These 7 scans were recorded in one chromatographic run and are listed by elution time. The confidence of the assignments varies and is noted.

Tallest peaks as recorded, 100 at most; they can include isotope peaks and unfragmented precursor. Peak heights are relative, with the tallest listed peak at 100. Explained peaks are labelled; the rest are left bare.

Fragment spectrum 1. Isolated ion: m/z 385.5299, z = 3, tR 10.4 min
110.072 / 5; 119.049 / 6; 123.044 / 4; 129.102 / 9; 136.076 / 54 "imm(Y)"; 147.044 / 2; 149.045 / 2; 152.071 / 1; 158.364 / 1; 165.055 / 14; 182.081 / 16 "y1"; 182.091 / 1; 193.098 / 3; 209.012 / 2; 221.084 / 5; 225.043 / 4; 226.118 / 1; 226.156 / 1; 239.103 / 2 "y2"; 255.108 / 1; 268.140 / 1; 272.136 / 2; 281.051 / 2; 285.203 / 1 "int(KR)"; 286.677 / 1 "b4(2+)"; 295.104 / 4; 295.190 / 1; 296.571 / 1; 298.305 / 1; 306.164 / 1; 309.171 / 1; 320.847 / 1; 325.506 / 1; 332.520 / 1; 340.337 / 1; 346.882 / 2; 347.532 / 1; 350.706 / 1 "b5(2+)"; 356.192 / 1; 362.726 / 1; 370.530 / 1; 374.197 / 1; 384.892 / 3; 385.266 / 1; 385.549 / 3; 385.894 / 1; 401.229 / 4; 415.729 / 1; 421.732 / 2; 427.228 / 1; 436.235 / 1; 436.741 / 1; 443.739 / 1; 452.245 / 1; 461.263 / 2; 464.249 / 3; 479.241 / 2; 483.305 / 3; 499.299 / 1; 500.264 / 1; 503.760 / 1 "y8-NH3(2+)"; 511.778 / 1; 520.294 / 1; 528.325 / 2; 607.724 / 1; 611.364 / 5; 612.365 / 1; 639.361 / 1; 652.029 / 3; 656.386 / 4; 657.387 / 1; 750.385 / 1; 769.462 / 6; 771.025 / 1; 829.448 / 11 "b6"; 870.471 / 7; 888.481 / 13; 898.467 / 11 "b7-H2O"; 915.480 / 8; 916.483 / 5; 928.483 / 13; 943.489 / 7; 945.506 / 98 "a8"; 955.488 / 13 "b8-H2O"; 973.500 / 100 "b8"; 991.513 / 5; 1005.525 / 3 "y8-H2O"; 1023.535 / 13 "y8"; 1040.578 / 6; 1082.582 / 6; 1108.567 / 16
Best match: MKRRQESGY - 95%

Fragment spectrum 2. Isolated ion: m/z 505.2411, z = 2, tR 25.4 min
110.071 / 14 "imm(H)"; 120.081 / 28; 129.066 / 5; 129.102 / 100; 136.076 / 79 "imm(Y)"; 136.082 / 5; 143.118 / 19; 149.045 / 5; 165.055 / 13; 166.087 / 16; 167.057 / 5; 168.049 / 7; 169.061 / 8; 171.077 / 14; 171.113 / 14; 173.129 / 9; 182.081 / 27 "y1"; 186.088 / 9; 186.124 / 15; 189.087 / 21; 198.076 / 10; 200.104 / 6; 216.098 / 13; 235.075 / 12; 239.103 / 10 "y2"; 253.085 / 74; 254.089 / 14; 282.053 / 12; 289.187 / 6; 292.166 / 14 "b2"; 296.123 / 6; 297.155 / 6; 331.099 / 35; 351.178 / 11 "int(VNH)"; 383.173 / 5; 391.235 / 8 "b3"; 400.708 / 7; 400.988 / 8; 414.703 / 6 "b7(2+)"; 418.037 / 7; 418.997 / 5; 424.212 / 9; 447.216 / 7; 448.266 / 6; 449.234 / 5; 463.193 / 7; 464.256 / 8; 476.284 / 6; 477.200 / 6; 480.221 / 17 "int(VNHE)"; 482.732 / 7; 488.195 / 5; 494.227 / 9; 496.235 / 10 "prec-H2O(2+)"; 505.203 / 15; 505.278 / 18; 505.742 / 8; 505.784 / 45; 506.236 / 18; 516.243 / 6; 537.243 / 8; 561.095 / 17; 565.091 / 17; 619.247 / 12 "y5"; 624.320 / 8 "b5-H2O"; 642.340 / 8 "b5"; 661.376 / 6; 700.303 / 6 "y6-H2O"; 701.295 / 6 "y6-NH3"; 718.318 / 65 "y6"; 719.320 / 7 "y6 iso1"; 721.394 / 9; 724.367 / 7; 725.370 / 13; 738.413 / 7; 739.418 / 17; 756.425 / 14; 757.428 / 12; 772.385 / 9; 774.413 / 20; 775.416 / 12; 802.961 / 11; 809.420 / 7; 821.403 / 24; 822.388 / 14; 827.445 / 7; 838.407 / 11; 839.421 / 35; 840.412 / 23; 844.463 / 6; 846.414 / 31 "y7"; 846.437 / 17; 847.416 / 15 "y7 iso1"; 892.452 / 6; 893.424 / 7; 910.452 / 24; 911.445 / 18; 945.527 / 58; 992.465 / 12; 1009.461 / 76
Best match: YKVNHEGY - 95%

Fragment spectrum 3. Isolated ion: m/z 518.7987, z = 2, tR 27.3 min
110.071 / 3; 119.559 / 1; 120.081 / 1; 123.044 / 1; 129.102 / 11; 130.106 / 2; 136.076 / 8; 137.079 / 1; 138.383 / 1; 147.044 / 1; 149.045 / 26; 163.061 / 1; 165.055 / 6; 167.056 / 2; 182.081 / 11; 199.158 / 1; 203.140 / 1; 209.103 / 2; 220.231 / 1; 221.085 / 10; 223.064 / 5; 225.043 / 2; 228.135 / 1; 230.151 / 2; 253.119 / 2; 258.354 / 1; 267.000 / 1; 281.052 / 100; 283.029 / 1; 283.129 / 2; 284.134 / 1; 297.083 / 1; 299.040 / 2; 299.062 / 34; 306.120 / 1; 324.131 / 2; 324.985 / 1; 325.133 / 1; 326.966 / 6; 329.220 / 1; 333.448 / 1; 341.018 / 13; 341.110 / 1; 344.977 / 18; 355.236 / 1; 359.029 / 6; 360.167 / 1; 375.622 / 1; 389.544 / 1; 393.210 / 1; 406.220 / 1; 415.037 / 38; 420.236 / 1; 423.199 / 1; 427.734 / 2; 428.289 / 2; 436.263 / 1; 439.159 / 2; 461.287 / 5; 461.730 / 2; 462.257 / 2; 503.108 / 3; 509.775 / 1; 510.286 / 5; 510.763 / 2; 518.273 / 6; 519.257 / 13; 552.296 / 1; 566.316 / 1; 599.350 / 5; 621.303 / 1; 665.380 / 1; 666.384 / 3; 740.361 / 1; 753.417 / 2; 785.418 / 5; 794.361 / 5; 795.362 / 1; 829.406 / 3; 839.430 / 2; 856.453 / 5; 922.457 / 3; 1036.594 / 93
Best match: no reliable match

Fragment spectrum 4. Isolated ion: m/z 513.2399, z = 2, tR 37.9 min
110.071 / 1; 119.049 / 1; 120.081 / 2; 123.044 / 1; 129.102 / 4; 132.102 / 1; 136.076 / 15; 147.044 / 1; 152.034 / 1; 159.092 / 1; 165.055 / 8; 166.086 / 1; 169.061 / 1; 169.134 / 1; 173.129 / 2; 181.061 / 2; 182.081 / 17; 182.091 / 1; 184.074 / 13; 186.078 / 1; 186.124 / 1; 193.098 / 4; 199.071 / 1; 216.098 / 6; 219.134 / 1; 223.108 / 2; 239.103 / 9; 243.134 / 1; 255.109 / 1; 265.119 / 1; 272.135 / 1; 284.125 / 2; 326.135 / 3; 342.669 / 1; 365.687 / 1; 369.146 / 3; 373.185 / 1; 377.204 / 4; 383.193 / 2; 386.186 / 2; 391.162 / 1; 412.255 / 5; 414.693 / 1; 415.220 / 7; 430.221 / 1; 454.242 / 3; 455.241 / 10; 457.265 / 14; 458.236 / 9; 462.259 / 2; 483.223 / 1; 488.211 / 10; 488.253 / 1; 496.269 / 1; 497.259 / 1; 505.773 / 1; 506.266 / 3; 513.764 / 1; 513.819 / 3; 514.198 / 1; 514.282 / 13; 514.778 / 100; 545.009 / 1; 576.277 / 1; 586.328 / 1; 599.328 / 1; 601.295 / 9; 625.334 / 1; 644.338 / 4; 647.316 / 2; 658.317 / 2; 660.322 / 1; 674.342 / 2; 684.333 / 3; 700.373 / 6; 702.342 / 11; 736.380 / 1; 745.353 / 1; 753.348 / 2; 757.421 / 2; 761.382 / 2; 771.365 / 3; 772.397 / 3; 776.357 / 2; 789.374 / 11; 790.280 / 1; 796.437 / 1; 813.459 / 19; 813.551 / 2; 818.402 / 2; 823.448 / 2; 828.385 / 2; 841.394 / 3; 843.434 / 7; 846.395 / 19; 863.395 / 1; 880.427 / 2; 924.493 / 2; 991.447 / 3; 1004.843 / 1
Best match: not identified
Part of the spectrum fits: RTDDITSGY (2+), giving 182.08 is y1, 239.10 is y2, 326.14 is y3, 373.19 is b3, 488.21 is b4, 601.30 is b5, 702.34 is b6, 789.37 is b7, 846.40 is b8

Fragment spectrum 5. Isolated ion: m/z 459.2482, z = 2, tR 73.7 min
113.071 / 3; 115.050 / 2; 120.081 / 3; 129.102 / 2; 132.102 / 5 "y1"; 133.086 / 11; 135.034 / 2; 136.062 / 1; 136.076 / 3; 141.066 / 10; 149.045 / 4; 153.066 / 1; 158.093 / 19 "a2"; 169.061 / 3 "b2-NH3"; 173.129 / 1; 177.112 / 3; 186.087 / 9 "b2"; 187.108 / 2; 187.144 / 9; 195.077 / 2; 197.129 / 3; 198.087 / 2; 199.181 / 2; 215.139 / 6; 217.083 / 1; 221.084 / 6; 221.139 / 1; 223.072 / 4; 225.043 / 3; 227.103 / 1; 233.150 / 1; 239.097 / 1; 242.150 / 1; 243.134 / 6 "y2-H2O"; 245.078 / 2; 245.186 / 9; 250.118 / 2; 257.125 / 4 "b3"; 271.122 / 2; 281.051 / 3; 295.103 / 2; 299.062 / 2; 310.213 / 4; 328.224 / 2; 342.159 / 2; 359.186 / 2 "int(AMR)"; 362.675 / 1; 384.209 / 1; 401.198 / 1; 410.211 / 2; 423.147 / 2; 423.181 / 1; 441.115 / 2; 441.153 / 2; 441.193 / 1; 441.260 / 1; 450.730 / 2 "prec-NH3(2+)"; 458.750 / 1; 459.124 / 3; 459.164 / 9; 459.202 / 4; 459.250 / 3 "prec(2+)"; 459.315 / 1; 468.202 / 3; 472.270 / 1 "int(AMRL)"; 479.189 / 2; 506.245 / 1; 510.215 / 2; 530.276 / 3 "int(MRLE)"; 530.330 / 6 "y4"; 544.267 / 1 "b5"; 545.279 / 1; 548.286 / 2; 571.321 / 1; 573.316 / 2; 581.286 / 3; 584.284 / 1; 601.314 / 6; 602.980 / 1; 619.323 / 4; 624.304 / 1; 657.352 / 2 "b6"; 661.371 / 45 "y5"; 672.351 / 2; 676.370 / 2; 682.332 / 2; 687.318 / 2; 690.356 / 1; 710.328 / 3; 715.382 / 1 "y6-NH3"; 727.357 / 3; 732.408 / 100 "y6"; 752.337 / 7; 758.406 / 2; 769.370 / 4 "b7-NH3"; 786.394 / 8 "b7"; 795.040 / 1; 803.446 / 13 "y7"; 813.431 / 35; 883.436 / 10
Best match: NAAMRLEL - 95%

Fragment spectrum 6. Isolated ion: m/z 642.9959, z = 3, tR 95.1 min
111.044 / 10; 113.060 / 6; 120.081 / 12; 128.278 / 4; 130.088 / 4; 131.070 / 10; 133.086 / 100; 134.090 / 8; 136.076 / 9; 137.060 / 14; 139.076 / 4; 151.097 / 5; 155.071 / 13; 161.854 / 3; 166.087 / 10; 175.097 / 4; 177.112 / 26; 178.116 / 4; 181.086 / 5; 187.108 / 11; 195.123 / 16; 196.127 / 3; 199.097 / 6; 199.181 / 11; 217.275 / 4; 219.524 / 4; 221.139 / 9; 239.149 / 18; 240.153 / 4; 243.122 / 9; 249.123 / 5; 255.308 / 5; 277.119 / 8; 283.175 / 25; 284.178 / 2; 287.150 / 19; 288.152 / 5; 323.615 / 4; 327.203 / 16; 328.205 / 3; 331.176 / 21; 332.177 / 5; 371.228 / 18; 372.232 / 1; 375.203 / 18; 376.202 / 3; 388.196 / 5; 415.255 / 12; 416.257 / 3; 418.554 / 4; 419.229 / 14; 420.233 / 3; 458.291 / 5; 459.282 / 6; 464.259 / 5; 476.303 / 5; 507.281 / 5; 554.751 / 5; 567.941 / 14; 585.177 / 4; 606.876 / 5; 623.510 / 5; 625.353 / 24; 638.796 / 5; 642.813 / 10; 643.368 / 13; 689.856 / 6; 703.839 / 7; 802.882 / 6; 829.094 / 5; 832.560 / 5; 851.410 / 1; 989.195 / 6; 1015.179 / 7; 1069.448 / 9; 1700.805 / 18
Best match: none found

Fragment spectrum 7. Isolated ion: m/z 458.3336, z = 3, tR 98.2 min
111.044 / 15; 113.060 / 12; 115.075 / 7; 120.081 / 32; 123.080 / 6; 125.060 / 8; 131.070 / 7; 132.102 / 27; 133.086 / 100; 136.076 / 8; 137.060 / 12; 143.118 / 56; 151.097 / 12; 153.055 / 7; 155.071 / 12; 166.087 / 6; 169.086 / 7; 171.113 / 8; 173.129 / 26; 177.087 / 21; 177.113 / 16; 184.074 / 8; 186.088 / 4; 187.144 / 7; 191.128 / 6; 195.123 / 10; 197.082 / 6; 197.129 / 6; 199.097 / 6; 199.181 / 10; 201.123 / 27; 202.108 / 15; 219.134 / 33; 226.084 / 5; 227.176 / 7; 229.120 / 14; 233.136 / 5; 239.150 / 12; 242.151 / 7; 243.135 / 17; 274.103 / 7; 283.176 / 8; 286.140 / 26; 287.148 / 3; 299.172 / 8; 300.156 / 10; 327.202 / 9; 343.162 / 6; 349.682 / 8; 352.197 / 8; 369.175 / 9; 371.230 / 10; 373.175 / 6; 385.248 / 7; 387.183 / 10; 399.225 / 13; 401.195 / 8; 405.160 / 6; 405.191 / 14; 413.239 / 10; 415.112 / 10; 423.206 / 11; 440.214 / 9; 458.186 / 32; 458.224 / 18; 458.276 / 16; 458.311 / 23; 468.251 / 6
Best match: none found

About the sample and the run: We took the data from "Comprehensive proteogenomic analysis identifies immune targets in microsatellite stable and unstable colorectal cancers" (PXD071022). The sample was taken from Homo sapiens. Conditions of this sample: material: primary tumor tissue (colon); clinical group: colorectal adenocarcinoma; extract: HLA class I peptides (W6/32 immunoprecipitation). Protease digestion: not performed. The experiment used Orbitrap Ascend as its mass spectrometer.